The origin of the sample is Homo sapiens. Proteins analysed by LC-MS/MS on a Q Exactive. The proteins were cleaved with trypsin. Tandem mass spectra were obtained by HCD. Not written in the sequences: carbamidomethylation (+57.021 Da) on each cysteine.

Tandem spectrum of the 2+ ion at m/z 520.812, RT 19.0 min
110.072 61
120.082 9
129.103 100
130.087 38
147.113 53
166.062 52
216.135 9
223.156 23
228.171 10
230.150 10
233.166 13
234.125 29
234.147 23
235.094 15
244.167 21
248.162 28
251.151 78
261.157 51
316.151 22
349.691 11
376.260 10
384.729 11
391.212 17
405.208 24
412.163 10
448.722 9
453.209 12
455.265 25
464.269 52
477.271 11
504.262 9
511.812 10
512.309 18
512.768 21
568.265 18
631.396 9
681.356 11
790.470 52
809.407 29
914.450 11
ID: IHSDIVKTK, probability 99%
Formula: C46H81N13O14 | Species: Homo sapiens | Observed mass: 1039.609 Da
Assignments:
129.10 y1-18
251.15 b2
110.07 imm H
147.11 y1
464.27 y8^2
790.47 y7
130.09 y1-17
248.16 y2
455.27 y8-18^2
223.16 a2
316.15 SDI internal
453.21 b4
230.15 y2-18
228.17 VK internal
376.26 y3